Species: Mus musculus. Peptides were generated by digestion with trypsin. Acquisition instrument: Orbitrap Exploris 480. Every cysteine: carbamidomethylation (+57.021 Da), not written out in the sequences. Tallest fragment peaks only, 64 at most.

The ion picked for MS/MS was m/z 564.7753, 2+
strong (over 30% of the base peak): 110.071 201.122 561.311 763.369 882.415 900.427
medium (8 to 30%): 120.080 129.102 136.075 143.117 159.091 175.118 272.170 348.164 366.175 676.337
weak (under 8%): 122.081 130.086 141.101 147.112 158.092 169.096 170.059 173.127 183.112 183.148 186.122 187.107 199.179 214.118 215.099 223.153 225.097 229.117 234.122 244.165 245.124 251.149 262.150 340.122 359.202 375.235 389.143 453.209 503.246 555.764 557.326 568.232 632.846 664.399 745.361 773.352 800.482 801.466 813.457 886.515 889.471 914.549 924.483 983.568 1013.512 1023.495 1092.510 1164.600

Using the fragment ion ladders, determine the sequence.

The precursor sits at m/z 564.7753 with charge 2+, so the neutral mass is 1127.536 Da.

y ladder as read from the C-terminus, with water plus a proton (19.018) as the base:
y1 175.118: +156.100 = R
y2 262.150: +87.032 = S
y3 375.235: +113.085 = L/I
y4 561.311: +186.076 = W
y5 676.337: +115.026 = D
y6 763.369: +87.032 = S
y7 900.427: +137.058 = H
y8 1013.512: +113.085 = L/I
The last y ion falls 115.03 short of MH+, which corresponds to D

From the N-terminus, the b series, with one proton (1.007) as its origin:
b2 229.117: +228.110 = possibly D + L/I, or E + V, or M + P
b3 366.175: +137.058 = H
b4 453.209: +87.034 = S
b5 568.232: +115.023 = D

Matched peptide: DLHSDWLSR. Calculated mass: 1127.536 Da. Note that the steps do not separate L from I.

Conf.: 99%
Assignments:
- 175.118: y1
- 262.150: y2
- 375.235: y3
- 561.311: y4
- 676.337: y5
- 763.369: y6
- 900.427: y7
- 1013.512: y8
- 229.117: b2
- 366.175: b3
- 453.209: b4
- 568.232: b5
- 158.092: y1-NH3
- 245.124: y2-NH3
- 745.361: y6-H2O
- 882.415: y7-H2O
- 348.164: b3-H2O
- 201.122: a2
- 555.764: prec-H2O²⁺
- 223.153: internal-LH-CO
- 225.097: internal-HS
- 251.149: internal-LH
- 340.122: internal-HSD
- 389.143: internal-SDW
- 110.071: H immonium
- 159.091: W immonium